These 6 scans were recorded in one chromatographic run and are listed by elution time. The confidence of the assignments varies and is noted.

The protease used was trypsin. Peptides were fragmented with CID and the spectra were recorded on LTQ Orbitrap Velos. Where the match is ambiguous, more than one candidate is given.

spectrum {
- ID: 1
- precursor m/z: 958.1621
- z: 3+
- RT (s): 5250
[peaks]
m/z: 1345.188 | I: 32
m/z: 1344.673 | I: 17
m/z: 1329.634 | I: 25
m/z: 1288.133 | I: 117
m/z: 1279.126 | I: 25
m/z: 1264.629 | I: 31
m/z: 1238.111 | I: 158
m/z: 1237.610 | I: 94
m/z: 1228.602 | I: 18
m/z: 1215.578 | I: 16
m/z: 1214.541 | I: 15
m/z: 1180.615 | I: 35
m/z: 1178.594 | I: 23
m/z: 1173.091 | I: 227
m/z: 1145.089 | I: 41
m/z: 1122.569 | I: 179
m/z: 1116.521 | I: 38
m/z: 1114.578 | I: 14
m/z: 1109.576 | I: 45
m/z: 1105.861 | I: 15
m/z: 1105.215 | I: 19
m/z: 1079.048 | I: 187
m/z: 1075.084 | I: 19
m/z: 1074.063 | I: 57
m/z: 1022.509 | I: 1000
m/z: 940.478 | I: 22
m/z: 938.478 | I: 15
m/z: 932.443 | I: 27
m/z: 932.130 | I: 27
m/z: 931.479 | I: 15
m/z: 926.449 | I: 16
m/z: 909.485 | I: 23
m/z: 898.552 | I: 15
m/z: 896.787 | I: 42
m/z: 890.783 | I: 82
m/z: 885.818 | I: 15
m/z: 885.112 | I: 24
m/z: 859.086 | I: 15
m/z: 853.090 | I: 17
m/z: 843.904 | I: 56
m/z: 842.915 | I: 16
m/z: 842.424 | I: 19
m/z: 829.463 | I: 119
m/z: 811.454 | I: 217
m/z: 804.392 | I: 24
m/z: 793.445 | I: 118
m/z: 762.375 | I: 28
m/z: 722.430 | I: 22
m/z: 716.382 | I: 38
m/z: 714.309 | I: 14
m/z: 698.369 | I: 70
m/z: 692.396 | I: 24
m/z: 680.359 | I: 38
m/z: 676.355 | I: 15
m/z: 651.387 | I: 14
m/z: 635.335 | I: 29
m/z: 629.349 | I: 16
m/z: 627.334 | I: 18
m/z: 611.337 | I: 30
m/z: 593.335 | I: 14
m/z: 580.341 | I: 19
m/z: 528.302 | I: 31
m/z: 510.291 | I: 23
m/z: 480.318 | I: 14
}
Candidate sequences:
#1 LALTQ[Deamidated]TSIPFIYGN[Deamidated]YGDTNAVASGLKR [likely]
#2 LALTQ[Deamidated]TSIPFIYGNYGDTN[Deamidated]AVASGLKR [long shot]
Peaks accounted for (top candidate):
- 510.291: b5-H2O+
- 528.302: b5+
- 611.337: b6-H2O+
- 629.349: b6+
- 676.355: y13++
- 698.369: b7-H2O+
- 716.382: b7+
- 762.375: y15++
- 811.454: b8-H2O+
- 829.463: b8+
- 843.904: y16++
- 896.787: y25+++
- 909.485: b9-NH3+
- 1022.509: y19++
- 1079.048: y20++
- 1114.578: y11-NH3+
- 1122.569: y21++
- 1173.091: y22++
- 1228.602: y23-H2O++
- 1237.610: y23++
- 1238.111: y23++ isotope
- 1279.126: y24-H2O++
- 1288.133: y24++
- 1344.673: y25++

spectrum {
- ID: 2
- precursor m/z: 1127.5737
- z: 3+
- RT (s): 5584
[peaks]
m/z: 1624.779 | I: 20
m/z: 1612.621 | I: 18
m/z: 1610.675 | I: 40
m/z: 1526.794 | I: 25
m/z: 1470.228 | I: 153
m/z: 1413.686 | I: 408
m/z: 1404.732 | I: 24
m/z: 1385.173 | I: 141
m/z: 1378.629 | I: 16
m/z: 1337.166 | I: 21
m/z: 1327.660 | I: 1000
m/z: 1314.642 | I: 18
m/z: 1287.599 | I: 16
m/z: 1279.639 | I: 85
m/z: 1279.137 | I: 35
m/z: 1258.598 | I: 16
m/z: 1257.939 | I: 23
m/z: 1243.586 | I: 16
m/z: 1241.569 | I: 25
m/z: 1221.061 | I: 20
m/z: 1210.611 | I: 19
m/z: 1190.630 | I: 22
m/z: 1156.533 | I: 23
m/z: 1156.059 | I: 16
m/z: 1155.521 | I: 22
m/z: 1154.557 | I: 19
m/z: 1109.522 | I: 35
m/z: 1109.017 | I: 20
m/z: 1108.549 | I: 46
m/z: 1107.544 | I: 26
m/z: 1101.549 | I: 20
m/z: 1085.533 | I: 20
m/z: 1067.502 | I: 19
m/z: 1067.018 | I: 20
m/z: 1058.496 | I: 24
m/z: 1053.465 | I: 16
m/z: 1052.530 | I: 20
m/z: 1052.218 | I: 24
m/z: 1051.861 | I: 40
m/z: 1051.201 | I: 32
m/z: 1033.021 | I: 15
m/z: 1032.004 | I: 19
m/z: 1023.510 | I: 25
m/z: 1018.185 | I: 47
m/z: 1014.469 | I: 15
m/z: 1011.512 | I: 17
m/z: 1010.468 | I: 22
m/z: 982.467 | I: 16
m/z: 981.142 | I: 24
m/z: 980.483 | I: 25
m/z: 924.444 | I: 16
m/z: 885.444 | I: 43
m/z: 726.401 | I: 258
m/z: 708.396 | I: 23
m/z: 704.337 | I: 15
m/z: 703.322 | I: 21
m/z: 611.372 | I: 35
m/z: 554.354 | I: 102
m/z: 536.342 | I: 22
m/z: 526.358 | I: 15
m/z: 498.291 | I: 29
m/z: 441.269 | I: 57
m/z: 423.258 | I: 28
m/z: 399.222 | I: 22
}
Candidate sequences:
#1 EVVILGDPPPSGSIYGADFFKPGELVSATGMTK at M+1 [toss-up]
Peaks accounted for:
- 399.222: int ILGD
- 423.258: b4-H2O+
- 441.269: b4+
- 526.358: a5+
- 536.342: b5-H2O+
- 554.354: b5+
- 611.372: b6+
- 708.396: b7-H2O+
- 726.401: b7+
- 1018.185: y30+++
- 1051.201: y31+++
- 1101.549: y21-NH3++
- 1279.137: y25++
- 1279.639: y25++ isotope
- 1327.660: y26++
- 1385.173: y27++
- 1413.686: y28++
- 1470.228: y29++

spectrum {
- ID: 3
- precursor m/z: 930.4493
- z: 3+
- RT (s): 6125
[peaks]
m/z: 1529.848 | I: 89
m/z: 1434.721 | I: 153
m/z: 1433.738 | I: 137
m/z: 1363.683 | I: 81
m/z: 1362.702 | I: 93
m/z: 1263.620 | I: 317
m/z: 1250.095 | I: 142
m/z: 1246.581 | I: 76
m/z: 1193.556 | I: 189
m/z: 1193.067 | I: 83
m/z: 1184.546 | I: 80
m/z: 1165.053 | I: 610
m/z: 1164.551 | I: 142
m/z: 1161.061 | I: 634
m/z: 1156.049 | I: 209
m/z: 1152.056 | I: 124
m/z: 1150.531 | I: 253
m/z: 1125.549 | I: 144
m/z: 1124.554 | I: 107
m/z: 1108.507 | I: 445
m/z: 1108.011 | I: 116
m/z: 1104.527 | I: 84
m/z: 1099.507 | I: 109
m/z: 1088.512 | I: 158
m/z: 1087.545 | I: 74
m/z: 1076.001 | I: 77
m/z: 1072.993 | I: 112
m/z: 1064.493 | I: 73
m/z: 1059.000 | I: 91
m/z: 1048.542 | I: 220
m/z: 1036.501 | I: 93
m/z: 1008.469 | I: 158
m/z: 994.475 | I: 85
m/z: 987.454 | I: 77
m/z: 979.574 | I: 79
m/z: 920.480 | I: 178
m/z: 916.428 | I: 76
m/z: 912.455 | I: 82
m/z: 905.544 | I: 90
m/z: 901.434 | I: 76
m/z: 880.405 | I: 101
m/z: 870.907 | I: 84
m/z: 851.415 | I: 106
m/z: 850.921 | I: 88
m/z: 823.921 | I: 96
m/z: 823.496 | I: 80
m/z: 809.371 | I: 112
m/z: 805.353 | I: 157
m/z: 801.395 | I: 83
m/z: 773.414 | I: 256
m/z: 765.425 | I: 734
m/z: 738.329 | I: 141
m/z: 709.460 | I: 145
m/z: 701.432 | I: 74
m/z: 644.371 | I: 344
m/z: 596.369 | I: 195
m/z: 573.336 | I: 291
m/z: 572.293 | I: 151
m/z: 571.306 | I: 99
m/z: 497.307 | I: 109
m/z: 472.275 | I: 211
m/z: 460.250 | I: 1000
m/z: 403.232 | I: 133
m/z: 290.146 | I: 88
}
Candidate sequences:
#1 IDQTLTQ[Deamidated]DATGTMSYLQFEALGLDR at M+1 [likely]
#2 IDQ[Deamidated]TLTQDATGTMSYLQFEALGLDR at M+1 [long shot]
Peaks accounted for (top candidate):
- 290.146: y2+
- 403.232: y3+
- 460.250: y4+
- 571.306: b5+
- 573.336: y5+
- 644.371: y6+
- 773.414: y7+
- 801.395: b7+
- 850.921: y15++
- 901.434: y16++
- 916.428: b8+
- 920.480: y8+
- 987.454: b9+
- 994.475: y18++
- 1048.542: y9+
- 1059.000: y19++
- 1088.512: b10+
- 1246.581: b12+

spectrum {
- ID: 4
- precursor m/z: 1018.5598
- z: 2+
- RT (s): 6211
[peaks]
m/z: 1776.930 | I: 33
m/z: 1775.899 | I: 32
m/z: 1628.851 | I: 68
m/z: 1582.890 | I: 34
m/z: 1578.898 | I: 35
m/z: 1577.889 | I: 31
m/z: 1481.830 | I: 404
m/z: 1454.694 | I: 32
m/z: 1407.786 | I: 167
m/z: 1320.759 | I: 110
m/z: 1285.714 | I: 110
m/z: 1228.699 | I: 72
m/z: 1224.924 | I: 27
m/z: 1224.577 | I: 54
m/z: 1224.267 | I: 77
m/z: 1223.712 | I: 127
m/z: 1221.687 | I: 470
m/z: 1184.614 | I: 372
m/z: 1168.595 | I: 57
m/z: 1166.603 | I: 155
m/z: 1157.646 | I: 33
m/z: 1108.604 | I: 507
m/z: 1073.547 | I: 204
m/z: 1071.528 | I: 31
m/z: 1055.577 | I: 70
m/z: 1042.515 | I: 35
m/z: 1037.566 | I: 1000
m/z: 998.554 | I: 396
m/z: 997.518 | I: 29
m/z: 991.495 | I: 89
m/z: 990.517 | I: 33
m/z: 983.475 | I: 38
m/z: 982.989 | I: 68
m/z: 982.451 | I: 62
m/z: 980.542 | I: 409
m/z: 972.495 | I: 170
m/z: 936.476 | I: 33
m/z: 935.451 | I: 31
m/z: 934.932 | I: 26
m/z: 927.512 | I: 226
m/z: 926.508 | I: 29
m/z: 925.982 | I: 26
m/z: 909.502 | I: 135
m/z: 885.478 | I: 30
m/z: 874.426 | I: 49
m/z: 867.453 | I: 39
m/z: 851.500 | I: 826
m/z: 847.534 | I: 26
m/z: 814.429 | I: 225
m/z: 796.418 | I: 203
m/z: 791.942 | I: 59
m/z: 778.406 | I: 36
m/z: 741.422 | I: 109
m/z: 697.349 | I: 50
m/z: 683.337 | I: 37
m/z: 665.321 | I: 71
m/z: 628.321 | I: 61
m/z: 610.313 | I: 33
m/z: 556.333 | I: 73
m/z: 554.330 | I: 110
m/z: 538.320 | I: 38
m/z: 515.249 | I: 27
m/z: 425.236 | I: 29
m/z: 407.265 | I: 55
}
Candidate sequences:
#1 IAGESGLSVLAGEPSLFFLK at M+1 [near certain]
Cleavages seen: 11 of 19
Peaks accounted for:
- 407.265: y3+
- 515.249: b6+
- 554.330: y4+
- 610.313: b7-H2O+
- 697.349: b8-H2O+
- 796.418: b9-H2O+
- 814.429: b9+
- 851.500: y7+
- 909.502: b10-H2O+
- 927.512: b10+
- 980.542: y8+
- 998.554: b11+
- 1037.566: y9+
- 1055.577: b12+
- 1108.604: y10+
- 1166.603: b13-H2O+
- 1184.614: b13+
- 1221.687: y11+
- 1320.759: y12+
- 1407.786: y13+
- 1577.889: y15+
- 1578.898: y15+ isotope
- 1628.851: b17+
- 1776.930: y17-NH3+

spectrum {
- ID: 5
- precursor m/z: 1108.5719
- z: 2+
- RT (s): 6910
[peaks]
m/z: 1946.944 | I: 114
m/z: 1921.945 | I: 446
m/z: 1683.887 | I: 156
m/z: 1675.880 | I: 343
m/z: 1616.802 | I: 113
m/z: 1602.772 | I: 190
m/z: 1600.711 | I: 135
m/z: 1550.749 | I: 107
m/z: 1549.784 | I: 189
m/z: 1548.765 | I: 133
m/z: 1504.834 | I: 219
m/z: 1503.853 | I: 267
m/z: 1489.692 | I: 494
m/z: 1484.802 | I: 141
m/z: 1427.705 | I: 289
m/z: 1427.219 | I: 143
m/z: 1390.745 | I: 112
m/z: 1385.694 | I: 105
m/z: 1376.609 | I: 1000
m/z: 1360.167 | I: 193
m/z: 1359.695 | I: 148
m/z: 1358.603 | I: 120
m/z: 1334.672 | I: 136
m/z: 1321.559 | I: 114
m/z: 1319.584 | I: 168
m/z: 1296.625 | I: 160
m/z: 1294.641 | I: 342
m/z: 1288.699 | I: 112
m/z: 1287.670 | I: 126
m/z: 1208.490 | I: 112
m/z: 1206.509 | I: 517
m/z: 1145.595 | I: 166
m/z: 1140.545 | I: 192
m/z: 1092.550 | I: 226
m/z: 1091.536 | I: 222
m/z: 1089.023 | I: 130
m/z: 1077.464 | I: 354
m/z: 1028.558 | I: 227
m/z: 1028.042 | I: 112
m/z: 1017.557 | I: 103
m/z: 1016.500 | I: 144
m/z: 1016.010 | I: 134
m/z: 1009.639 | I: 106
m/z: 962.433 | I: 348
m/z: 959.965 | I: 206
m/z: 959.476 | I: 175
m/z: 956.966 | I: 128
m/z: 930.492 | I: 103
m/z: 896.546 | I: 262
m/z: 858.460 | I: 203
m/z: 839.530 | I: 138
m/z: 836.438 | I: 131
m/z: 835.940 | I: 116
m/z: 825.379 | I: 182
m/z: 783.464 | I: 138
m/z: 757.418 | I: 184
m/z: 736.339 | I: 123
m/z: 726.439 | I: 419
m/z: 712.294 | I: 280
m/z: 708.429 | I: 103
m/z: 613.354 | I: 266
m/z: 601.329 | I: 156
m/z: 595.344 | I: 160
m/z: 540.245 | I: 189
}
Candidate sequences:
#1 IAILSDILGIEDHLGDMDFK at M+1 [toss-up]
#2 IAILSDILGLEDHLGDMDFK at M+1 [toss-up]
Peaks accounted for (top candidate):
- 540.245: y4+
- 595.344: b6-H2O+
- 613.354: b6+
- 708.429: b7-H2O+
- 712.294: y6+
- 726.439: b7+
- 736.339: y13-H2O++
- 825.379: y7+
- 839.530: b8+
- 896.546: b9+
- 959.476: y17++
- 962.433: y8+
- 1009.639: b10+
- 1016.010: y18++
- 1077.464: y9+
- 1206.509: y10+
- 1319.584: y11+
- 1358.603: y12-H2O+
- 1376.609: y12+
- 1390.745: b13+
- 1489.692: y13+
- 1503.853: b14+
- 1602.772: y14+
- 1675.880: b16+
- 1921.945: b18+

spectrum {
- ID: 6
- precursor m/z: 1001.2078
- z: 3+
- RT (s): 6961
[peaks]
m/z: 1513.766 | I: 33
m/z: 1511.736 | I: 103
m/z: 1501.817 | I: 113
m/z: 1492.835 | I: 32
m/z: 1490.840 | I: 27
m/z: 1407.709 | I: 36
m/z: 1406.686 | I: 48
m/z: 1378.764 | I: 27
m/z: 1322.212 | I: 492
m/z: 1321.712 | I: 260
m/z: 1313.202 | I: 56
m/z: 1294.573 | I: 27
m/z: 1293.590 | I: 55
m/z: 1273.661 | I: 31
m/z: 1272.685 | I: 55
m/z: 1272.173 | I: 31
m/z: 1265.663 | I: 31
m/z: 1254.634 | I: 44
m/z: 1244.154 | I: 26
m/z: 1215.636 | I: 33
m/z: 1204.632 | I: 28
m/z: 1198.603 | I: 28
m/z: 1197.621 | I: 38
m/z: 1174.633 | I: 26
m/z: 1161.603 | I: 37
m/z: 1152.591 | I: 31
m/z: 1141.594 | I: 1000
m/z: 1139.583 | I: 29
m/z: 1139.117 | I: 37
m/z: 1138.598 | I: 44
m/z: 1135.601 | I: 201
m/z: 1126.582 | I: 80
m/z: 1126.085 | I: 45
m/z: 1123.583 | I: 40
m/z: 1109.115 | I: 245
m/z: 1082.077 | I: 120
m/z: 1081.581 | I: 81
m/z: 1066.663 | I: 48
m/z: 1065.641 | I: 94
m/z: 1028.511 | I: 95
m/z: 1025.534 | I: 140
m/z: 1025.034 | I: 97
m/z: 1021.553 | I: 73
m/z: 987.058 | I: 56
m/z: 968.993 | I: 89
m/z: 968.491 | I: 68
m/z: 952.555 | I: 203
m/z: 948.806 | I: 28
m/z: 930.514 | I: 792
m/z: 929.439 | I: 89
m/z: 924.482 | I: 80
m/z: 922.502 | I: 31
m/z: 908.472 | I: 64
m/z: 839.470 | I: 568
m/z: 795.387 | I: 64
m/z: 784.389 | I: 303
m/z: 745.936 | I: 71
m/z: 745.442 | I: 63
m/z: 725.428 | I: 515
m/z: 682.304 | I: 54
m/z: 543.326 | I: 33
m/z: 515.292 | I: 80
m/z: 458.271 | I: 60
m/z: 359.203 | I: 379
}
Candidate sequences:
#1 IVPVEDMPFLPDGTPVDIILNPLGVPSR at M+1 [very likely]
Cleavages seen: 12 of 27
Peaks accounted for:
- 359.203: y3+
- 458.271: y4+
- 515.292: y5+
- 725.428: y7+
- 745.442: y14++
- 784.389: b7+
- 839.470: y8+
- 930.514: y18++
- 952.555: y9+
- 987.058: y19++
- 1028.511: b9+
- 1065.641: y10+
- 1109.115: y21++
- 1123.583: b10-H2O+
- 1141.594: b10+
- 1174.633: y22++
- 1511.736: b14+